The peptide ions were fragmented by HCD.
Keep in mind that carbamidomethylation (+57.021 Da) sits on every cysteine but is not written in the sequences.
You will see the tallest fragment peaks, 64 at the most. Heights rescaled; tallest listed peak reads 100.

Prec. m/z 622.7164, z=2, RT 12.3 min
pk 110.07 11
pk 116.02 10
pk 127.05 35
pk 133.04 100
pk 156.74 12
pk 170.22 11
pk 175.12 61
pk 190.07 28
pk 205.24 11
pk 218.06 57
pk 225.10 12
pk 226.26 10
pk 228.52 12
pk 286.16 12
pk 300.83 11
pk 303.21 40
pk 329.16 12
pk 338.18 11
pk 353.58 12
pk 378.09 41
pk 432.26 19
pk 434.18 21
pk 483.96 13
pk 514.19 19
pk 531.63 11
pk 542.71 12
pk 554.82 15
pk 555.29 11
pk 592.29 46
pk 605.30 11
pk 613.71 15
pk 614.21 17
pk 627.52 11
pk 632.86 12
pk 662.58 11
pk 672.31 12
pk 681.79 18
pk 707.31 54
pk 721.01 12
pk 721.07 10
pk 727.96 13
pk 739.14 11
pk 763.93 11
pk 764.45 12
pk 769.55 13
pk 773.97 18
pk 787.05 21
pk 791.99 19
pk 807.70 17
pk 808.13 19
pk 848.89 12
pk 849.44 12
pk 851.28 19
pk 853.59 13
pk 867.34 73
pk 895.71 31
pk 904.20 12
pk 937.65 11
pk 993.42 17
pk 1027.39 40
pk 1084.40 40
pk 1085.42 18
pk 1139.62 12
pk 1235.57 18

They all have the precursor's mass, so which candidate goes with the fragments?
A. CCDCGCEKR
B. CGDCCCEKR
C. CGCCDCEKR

Candidate C. The number of matched b and y ions is 6 for A, 9 for B and 13 for C.

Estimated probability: 99%
Fragment matches: 133.04 = a1+, 867.34 = y6+, 175.12 = y1+, 218.06 = b2+, 707.31 = y5+, 592.29 = y4+, 378.09 = b3+, 303.21 = y2+, 1027.39 = y7+, 1084.40 = y8+, 190.07 = a2+, 434.18 = y6++, 432.26 = y3+, 514.19 = y7++, 614.21 = precursor-NH3++, 613.71 = precursor-H2O++, 542.71 = y8++